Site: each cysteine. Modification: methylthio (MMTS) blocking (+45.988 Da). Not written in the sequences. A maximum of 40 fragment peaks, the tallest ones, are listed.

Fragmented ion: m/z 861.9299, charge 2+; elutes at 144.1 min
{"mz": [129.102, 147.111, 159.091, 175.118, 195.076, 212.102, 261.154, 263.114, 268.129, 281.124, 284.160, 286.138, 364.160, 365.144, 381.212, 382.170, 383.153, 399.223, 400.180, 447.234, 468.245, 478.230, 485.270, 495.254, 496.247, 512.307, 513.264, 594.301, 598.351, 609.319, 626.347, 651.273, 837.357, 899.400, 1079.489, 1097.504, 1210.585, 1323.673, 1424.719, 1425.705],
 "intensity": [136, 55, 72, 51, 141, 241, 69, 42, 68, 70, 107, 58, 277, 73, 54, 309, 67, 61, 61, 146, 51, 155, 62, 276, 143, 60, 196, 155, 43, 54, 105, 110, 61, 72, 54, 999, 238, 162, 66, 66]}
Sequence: NPSTLLPTSSMFWNK - confident
Theoretical neutral mass: 1721.8447 Da | Share of listed intensity explained: 80% | Residues whose order the peaks leave open: N1-P2, P7-T8, S9-M11
Assigned peaks:
mz,ion
129.10,y1-H2O
147.11,y1
159.09,Imm-W
195.08,b2-NH3
212.10,b2
261.15,y2
268.13,int. PST-H2O
281.12,b3-H2O
286.14,int. PST
382.17,b4-H2O
383.15,b4-NH3
399.22,int. PSTL
400.18,b4
447.23,y3
485.27,a5
495.25,b5-H2O
512.31,int. PSTLL
513.26,b5
594.30,y4
598.35,a6
609.32,b6-NH3
626.35,b6
651.27,int. PTSSMF
899.40,y7
1079.49,y9-H2O
1097.50,y9
1210.59,y10
1323.67,y11
1424.72,y12

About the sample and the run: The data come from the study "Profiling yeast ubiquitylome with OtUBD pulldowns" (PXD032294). Derived from Saccharomyces cerevisiae. Proteolytic enzyme: trypsin. The spectra were recorded on Q Exactive.